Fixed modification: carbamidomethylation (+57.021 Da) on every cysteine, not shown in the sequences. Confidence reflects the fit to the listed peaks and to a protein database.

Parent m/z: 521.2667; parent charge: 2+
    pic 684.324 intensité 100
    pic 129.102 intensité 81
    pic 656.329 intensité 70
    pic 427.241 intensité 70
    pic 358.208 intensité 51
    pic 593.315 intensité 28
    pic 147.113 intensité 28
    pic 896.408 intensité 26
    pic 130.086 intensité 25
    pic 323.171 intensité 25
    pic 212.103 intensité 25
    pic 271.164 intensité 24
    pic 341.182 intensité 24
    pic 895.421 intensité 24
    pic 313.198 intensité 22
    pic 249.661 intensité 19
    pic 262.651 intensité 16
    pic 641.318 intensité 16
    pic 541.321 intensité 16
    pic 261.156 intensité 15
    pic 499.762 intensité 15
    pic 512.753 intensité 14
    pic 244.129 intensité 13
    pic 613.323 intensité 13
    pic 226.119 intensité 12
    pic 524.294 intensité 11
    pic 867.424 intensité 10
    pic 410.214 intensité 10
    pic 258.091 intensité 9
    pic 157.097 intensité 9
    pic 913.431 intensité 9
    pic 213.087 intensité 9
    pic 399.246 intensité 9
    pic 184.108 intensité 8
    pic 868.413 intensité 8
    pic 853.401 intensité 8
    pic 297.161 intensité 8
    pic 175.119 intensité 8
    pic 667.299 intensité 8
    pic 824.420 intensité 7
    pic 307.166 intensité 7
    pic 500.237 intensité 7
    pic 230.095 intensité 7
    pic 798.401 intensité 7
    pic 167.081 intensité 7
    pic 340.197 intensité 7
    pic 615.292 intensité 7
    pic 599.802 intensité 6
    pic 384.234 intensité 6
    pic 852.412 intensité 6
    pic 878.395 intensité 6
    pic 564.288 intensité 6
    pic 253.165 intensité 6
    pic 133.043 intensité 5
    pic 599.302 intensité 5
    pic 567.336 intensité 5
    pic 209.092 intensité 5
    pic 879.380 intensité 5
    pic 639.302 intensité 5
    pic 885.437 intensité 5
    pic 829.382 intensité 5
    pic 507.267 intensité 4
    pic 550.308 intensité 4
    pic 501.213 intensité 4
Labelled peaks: a1+ 129.102, y1-NH3+ 130.086, immonium C(cam) 133.043, y1+ 147.113, b1+ 157.097, internal-NP-CO 184.108, internal-NP 212.103, internal-PC-CO 230.095, y2-NH3+ 244.129, internal-PC 258.091, y2+ 261.156, b4++ 262.651, b2+ 313.198, y3-H2O+ 340.197, y3-NH3+ 341.182, y3+ 358.208, a3+ 399.246, b3-NH3+ 410.214, b3+ 427.241, y4-NH3+ 501.213, b4-NH3+ 507.267, p-NH3++ 512.753, b4+ 524.294, y5+ 615.292, a5+ 656.329, b5-NH3+ 667.299, b5+ 684.324, a7+ 867.424, y7-NH3+ 868.413, b7-NH3+ 878.395, y7+ 885.437, b7+ 895.421
Proposed peptide: (carb)-LRNPCPNK
Chance of being right: 0.99
Theoretical neutral mass: 1040.5185 Da; Mass error: +0.3 ppm; From protein: Integrin beta-2 (ITGB2, P05107); Measured neutral mass: 1040.519 Da

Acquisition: The sample was sourced from Homo sapiens. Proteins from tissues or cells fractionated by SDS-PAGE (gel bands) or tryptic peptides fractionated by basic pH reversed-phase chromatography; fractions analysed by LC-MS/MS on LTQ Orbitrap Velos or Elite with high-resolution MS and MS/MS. Experimental condition: clinical group: histologically normal; time: adult; material: CD4+ T cells; extract: basic reversed-phase peptide fractionation; method: basic reversed-phase fractionation, LTQ Orbitrap Elite; fraction: 12. Digestion protease: trypsin. The method of fragmentation was HCD.